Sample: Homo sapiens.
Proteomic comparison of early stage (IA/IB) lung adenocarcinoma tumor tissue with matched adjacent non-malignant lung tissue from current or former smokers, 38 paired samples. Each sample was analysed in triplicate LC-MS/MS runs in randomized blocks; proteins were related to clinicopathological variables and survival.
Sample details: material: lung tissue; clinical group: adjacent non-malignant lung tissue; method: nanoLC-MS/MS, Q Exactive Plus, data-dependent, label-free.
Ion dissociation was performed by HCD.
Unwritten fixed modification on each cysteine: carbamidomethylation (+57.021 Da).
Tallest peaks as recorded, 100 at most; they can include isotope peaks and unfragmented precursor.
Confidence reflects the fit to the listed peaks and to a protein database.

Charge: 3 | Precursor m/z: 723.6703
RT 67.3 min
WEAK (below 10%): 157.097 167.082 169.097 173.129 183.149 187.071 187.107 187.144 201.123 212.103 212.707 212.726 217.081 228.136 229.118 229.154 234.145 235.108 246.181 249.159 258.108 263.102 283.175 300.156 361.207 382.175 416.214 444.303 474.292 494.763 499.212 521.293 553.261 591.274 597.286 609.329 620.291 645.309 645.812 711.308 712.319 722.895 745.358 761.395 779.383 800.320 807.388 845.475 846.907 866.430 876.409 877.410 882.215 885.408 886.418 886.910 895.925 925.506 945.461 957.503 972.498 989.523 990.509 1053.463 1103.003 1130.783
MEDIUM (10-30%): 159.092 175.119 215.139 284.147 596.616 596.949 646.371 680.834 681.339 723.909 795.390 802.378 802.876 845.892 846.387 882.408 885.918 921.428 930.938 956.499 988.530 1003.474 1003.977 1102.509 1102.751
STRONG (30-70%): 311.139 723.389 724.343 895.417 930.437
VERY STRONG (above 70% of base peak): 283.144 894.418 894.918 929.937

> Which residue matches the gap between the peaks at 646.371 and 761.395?
Spacing 115.024 -> aspartate (D), residue mass 115.027.

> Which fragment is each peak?
  159.092 Imm-W
  169.097 AP internal
  175.119 y1
  201.123 LD-CO internal
  228.136 NL internal
  229.118 LD internal
  283.144 a2
  284.147 a2 isotope
  311.139 b2
  382.175 b3
  444.303 y3
  494.763 y8^2
  499.212 PSNEA internal
  596.616 y15^3
  596.949 y15^3 isotope
  597.286 y15^3 2nd isotope
  620.291 y16^3
  645.309 y10^2
  645.812 y10^2 isotope
  646.371 y5
  680.834 y11^2
  681.339 y11^2 isotope
  745.358 y12^2
  761.395 y6
  802.378 y13^2
  802.876 y13^2 isotope
  845.892 y14^2
  846.387 y14^2 isotope
  885.408 y15-H2O^2
  885.918 y15-NH3^2
  886.418 y15-NH3^2 isotope
  894.418 y15^2
  894.918 y15^2 isotope
  895.417 y15^2 2nd isotope
  895.925 y15^2 3rd isotope
  921.428 y16-NH3^2
  929.937 y16^2
  930.437 y16^2 isotope
  930.938 y16^2 2nd isotope
  988.530 y8
  1003.474 y17^2
  1003.977 y17^2 isotope

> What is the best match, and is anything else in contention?
YFAPSNEAWDNLDSDIRR - 99%